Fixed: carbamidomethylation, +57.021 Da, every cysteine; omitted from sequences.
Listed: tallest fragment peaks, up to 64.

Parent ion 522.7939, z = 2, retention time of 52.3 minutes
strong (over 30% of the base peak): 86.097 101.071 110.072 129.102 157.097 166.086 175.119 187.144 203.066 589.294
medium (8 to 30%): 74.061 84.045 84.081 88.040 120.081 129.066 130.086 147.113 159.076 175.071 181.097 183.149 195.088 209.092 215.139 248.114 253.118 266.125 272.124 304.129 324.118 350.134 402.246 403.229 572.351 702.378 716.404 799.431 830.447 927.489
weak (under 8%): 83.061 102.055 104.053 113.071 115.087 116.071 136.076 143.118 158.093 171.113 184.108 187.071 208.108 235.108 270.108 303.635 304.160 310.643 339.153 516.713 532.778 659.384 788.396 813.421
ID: TLNGSGLAVGR 95%
Modified residues: none | Elemental formula: C43H77N15O15 | Error: +0.9 ppm | Backbone bonds with an ion: 6 of 10 | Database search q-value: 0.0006 | Organism: Staphylococcus aureus | Precursor neutral mass: 1043.573 Da | Order taken from the database: T1-L2, G6-L7, A8-G10
Ion assignments:
a1	74.061
imm L/I	86.097
y1-NH3	158.093
y1	175.119
a2	187.144
b2	215.139
y4	402.246
y6	572.351
y7	659.384
y8	716.404
y9-NH3	813.421
y9	830.447

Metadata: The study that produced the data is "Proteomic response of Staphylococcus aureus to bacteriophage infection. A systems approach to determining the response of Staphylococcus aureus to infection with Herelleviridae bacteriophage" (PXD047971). The sample material stems from Staphylococcus aureus. Sample conditions: strain: SA191REV (sequence type 239); material: cells; medium: LB. Digestion of the proteins employed trypsin. Recorded on Q Exactive HF.